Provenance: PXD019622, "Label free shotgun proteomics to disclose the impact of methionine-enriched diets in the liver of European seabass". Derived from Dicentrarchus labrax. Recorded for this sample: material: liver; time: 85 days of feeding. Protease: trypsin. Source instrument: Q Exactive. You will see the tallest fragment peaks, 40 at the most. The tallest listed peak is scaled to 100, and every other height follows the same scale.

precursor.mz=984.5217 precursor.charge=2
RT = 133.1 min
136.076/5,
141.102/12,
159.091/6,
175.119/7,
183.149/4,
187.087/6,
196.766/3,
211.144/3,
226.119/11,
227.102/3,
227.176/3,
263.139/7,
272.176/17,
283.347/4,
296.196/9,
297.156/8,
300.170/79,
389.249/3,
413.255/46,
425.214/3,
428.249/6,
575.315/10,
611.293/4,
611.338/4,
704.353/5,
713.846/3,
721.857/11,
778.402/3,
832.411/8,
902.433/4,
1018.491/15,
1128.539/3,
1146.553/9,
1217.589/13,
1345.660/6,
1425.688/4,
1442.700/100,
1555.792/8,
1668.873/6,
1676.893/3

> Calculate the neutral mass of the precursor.
Taking the proton mass 1.00728 off the m/z and then multiplying by 2 gives 1967.029 Da.

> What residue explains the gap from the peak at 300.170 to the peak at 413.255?
A difference of 113.085 is observed; it matches leucine or isoleucine (L/I), residue mass 113.084.

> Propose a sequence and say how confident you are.
- LWLLPQAQWQEGETLR - 0.99

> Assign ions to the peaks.
  175.119 y(1)
  389.249 y(3)
  575.315 y(5)
  704.353 y(6)
  832.411 y(7)
  1018.491 y(8)
  1146.553 y(9)
  1217.589 y(10)
  1345.660 y(11)
  1442.700 y(12)
  721.857 y(12) 2+
  1555.792 y(13)
  778.402 y(13) 2+
  1668.873 y(14)
  300.170 b(2)
  413.255 b(3)
  1128.539 y(9)-H2O
  1425.688 y(12)-NH3
  272.176 a(2)
  183.149 int(LP-CO)
  211.144 int(LP)
  226.119 int(PQ)
  227.176 int(LL)
  297.156 int(PQA)
  425.214 int(PQAQ)
  611.293 int(PQAQW)
  159.091 W immonium

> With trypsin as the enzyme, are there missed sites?
No missed sites.

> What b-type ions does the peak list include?
b2 and b3.